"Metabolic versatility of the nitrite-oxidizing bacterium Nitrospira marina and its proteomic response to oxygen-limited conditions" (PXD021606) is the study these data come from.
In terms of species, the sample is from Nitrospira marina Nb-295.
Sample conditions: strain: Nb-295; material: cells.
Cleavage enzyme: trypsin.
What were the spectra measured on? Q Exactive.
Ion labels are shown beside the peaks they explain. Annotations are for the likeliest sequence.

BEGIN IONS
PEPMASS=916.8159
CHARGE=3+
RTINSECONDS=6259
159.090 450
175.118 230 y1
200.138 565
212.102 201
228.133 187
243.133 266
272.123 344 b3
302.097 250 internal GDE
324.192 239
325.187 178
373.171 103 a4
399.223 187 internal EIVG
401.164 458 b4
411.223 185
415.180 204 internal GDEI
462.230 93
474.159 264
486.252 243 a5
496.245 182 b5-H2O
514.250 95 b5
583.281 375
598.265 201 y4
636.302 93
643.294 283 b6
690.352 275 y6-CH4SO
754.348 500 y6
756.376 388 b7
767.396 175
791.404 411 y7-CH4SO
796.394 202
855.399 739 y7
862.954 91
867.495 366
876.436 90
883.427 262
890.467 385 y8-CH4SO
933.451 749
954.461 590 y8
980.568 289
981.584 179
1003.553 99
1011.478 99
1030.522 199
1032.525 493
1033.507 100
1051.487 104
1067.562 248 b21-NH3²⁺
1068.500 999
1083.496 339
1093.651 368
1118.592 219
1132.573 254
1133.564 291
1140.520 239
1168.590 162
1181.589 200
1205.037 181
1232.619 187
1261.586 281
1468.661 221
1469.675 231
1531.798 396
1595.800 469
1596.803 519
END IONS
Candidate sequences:
#1 VGDEIEIVGLRPTQSTVVTGVEM(ox)FR: good, 90%
Mods: oxidation on M23
Elemental formula: C119H198N32O40S
Monoisotopic mass: 2747.4164 Da
Backbone bonds with an ion: 10 of 24
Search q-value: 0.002